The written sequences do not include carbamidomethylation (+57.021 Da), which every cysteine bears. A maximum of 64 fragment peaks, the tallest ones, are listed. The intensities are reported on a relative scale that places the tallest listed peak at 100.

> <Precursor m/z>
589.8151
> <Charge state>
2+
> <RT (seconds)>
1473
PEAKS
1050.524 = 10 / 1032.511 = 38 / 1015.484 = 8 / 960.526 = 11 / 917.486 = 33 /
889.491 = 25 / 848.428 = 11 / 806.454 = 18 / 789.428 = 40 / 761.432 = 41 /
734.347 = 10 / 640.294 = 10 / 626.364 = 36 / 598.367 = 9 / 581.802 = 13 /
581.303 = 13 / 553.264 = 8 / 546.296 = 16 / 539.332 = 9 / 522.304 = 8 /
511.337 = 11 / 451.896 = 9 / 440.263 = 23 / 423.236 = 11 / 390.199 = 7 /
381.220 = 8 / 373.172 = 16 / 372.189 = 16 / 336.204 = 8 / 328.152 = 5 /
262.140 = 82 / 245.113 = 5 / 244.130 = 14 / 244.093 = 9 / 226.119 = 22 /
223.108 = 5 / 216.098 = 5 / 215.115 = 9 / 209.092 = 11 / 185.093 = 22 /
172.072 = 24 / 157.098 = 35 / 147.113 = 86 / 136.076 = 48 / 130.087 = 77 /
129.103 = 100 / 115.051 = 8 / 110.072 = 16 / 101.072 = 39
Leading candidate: SPVRVSYQDK
Estimated probability: 0.99
Monoisotopic mass: 1177.6091 Da | Precursor error: +5.5 ppm | Bond coverage: 8 of 9 | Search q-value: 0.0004 | Protein: SMB domain-containing protein (F6VTD3) | Residues: 287-296 | Protein's organism: Equus caballus | Observed mass: 1177.616 Da | Cleavage: one end was not made by the enzyme
Fragment ions: imm Q 101.072, y1-18 129.103, y1-17 130.087, imm Y 136.076, y1 147.113, a2 157.098, b2 185.093, QD-28 internal 216.098, QD internal 244.093, y2-18 244.130, y2-17 245.113, y2 262.140, y3-18 372.189, y3-17 373.172, y3 390.199, b4-17 423.236, b4 440.263, a5 511.337, b5-17 522.304, b5 539.332, y9(2+) 546.296, y4 553.264, precursor-17(2+) 581.303, precursor-17(2+) M+1 581.802, a6 598.367, b6 626.364, y5 640.294, a7 761.432, b7 789.428, a8 889.491, b8 917.486, b9-17 1015.484, b9 1032.511

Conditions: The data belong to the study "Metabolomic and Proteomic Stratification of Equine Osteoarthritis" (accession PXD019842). Sample from Equus caballus. The sample: material: synovial fluid; extract: ProteoMiner depleted. enzyme=trypsin. Tandem mass spectra were obtained on Q Exactive.